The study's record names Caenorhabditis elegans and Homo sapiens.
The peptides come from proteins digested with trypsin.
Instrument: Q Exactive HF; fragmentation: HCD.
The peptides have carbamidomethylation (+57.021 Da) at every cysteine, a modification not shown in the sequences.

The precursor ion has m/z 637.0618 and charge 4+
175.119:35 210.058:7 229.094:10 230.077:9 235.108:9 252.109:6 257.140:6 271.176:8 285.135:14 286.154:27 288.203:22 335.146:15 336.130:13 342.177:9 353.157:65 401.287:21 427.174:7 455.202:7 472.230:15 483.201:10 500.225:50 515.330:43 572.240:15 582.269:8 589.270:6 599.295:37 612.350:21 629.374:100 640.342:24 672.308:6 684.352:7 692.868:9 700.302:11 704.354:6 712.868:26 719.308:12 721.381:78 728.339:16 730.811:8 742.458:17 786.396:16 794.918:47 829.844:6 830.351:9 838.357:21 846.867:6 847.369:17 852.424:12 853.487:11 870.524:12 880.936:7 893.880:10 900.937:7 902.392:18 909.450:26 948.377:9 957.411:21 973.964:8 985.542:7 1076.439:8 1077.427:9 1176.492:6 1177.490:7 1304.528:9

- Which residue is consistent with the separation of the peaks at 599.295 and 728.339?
  The gap comes to 129.044. The residue that fits is glutamate (E), residue mass 129.043.

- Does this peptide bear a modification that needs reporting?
  No reportable modification.

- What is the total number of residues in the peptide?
  The peptide is 22 residues long.

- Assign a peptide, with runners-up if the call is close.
  TNHFVEGGDFGNREDQINNLLR
Assignment confidence: very strong
Other candidates: n/a

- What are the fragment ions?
  175.119 y1+
229.094 internal NN
230.077 internal GGD
252.109 internal NH
257.140 internal HF-CO
271.176 y2-NH3+
285.135 internal HF
288.203 y2+
335.146 b3-H2O+
336.130 b3-NH3+
342.177 internal INN
353.157 b3+
401.287 y3+
472.230 a4+
483.201 b4-NH3+
500.225 b4+
515.330 y4+
572.240 b11-H2O++
582.269 b5-NH3+
599.295 b5+
612.350 y5-NH3+
629.374 y5+
684.352 y11-NH3++
692.868 y11++
712.868 y12-NH3++
721.381 y12++
728.339 b6+
742.458 y6+
786.396 y13-NH3++
794.918 y13++
829.844 b15-NH3++
830.351 b15-NH3++ 13C
838.357 b15++
852.424 y14++
853.487 y7-NH3+
870.524 y7+
880.936 y15++
893.880 b16-NH3++
900.937 y16-NH3++
902.392 b16++
909.450 y16++
957.411 b9+
973.964 y17++
985.542 y8+

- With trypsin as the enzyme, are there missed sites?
  Missed cleavages: 1; C-terminal to R13.

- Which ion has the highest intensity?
  That peak, m/z 629.374, is y5+: the last 5 residues (NNLLR), charge 1+.

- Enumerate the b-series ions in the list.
  b3, b4, b5, b6, b9, b15 and b16.